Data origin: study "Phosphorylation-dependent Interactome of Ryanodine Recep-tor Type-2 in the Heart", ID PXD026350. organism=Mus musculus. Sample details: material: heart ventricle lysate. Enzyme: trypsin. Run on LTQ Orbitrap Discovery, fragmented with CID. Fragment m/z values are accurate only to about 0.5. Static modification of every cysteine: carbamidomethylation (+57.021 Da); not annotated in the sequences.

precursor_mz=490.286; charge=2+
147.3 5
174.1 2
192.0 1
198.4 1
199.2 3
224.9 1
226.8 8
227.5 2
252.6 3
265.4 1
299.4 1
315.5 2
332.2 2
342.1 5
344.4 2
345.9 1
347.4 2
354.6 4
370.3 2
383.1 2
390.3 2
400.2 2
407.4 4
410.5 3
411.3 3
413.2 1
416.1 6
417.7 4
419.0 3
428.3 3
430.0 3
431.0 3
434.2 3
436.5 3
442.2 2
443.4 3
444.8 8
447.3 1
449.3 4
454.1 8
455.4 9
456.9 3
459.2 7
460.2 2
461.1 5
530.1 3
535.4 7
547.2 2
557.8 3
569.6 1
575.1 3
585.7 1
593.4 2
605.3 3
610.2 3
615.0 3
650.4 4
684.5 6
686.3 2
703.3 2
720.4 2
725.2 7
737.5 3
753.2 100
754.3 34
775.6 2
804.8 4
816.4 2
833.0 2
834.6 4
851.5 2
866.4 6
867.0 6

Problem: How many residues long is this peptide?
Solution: The peptide has 7 residues.

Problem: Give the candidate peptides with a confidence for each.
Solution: IIW[Dioxidation]QFIK
Assignment confidence: highly likely, 90%

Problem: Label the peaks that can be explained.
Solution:
753.2	y5
754.3	y5 isotope
444.8	b3
535.4	y4
866.4	y6
407.4	y3
199.2	a2
816.4	b6-17
720.4	b5

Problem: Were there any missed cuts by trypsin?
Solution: None were missed.